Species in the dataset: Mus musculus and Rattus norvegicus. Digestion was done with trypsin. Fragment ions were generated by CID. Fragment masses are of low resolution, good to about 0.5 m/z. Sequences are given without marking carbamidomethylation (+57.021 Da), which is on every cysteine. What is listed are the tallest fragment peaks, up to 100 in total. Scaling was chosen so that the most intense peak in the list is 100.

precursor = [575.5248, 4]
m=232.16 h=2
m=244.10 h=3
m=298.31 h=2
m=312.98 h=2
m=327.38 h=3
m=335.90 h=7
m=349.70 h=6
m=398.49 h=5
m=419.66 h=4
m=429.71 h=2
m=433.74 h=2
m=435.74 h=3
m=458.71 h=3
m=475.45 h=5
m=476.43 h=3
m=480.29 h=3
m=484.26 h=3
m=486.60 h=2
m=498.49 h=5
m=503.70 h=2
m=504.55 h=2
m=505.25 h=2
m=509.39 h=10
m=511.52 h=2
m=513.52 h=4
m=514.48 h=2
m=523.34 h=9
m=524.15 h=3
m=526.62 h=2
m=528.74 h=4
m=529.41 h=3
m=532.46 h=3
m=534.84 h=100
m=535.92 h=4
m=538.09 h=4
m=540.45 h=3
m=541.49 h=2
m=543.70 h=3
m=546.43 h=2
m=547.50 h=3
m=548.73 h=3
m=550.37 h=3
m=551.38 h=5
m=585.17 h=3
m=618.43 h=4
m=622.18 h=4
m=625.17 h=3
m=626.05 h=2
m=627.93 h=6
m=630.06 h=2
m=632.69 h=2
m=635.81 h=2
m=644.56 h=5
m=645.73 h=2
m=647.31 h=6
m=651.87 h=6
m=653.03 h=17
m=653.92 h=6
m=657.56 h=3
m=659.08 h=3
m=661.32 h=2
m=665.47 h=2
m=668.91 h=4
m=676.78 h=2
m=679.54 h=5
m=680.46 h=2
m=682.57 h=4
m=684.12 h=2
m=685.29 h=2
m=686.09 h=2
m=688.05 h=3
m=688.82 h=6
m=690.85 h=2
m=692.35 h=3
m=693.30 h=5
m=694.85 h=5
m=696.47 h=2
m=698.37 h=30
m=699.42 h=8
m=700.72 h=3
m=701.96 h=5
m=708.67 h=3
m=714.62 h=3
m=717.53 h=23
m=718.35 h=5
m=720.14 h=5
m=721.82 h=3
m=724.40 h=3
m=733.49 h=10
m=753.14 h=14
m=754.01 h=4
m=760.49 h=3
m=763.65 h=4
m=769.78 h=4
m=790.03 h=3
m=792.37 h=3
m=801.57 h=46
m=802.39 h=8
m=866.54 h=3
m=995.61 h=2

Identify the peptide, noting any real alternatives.
GHIGWFPAECVEEVQCKPR
Certainty: very strong

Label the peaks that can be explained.
y_8^2 or a_5 523.34
y_13^3 534.84
y_10^2 653.03
b_6 698.37
b_6+i 699.42
y_11^2 717.53
y_12^2 753.14
y_13^2 801.57

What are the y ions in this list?
y10, y11, y12 and y13.

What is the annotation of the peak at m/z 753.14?
At m/z 753.14: y_12^2, corresponding to the last 12 residues (AECVEEVQCKPR), charge 2+.

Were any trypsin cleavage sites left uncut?
None present.